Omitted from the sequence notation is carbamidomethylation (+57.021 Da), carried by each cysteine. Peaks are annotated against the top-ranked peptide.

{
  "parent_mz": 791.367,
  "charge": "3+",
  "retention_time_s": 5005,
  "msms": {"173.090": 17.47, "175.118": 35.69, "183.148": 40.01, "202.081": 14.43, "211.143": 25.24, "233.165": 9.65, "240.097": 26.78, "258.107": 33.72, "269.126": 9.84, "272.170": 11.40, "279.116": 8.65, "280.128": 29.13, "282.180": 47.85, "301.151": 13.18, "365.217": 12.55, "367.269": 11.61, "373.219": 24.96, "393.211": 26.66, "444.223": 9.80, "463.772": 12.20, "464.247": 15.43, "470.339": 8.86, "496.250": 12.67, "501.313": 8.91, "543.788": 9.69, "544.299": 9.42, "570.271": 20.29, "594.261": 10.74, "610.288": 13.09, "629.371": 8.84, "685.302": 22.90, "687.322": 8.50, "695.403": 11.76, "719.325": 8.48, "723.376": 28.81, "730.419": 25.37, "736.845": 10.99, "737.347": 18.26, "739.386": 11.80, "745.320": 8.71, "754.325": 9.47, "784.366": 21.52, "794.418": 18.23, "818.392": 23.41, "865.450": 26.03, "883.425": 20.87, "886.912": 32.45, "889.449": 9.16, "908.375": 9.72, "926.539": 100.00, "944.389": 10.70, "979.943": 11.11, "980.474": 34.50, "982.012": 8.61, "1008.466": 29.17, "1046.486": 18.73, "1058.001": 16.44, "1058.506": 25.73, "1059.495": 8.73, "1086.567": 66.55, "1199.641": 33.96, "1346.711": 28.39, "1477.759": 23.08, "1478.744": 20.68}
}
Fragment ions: y1 = 175.12, b2-H2O = 240.10, b2 = 258.11, internal-VNS = 301.15, y4 = 496.25, y5 = 610.29, y13++ = 687.32, b6-H2O = 719.33, y6 = 723.38, y14++ = 736.85, b6 = 737.35, b13-H2O++ = 745.32, b13++ = 754.33, y7 = 794.42, y15++ = 818.39, y8 = 865.45, y16++ = 886.91, y17++ = 979.94, y18++ = 1008.47, y19++ = 1058.00, y19++ 13C = 1058.51
What it could be:
#1 EQVGWHYVNSGIDAALNGTYR and a sodium ion in place of a proton (+21.982 Da), position not fixed by the fragments	90%
Protein match: Putative Nitrite oxidoreductase, alpha subunit (NITMOv2_4538, A0A0K2GJY5); Protein positions: 448-468; Taxon: Nitrospira moscoviensis

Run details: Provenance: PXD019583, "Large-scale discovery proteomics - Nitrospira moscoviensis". The analysed material came from Nitrospira moscoviensis. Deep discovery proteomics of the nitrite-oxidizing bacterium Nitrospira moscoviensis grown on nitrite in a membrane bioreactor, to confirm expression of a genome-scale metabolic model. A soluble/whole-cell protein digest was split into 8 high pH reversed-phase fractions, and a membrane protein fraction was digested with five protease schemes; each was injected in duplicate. Conditions of this sample: run type: fraction series; strain: M-1; genome: NZ_CP011801.1; material: cells; medium: NOB mineral salts medium with nitrite; setting: membrane bioreactor, steady state; extract: soluble protein fraction, high pH reversed-phase fractionated; fraction: high pH fraction 8. Proteins were subjected to digestion with trypsin. The data come from Q Exactive.